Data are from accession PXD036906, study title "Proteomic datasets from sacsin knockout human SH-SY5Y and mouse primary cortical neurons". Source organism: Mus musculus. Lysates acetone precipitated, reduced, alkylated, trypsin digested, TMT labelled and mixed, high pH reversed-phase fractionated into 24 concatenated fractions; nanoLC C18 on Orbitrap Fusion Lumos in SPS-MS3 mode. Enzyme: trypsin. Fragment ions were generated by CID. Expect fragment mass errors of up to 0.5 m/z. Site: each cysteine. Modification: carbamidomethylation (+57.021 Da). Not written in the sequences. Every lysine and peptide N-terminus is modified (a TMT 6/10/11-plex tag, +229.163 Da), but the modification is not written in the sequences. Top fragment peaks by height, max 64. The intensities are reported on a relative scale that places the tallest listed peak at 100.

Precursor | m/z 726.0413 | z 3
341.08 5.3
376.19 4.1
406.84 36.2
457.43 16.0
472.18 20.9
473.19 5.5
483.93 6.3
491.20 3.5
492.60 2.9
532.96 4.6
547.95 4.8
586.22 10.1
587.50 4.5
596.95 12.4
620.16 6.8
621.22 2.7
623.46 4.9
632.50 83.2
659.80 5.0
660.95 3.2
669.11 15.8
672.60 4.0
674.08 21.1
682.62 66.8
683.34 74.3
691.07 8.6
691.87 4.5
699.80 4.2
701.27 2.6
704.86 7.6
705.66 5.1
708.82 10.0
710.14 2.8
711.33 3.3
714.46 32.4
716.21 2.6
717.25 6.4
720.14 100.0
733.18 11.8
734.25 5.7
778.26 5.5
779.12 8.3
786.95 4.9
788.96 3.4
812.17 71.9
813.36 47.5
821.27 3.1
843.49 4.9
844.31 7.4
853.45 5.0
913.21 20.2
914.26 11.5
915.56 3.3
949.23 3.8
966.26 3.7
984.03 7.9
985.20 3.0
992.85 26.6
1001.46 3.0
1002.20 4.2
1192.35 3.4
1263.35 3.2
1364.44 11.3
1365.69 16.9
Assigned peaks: 406.84: y7++, 472.18: y4, 473.19: y4 13C, 492.60: y9++, 586.22: y5, 596.95: b9++, 620.16: b4, 621.22: b4 13C, 632.50: b10++, 674.08: b11-H2O++ or b11-NH3++, 683.34: b11++, 720.14: parent-H2O+++, 733.18: b5, 734.25: b5 13C, 779.12: y14++, 812.17: y7, 813.36: y7 13C, 913.21: y8, 914.26: y8 13C, 949.23: b7, 992.85: b17-H2O++ or b17-NH3++, 1001.46: b17++, 1192.35: b9, 1263.35: b10, 1364.44: b11
Best candidate: LGGYLSEDQATPENPTVR (prob. 0.99)
Formula: C91[13C]4H151N24[15N]O33; Theoretical neutral mass: 2175.1011 Da; Intensity explained: 66%; Bond coverage: 9 of 17; Taxon: Mus musculus; Neutral mass: 2175.102 Da; Order not fixed by the main ion series: L1-Y4, S6-E7, D8-Q9, P12-E13, P15-V17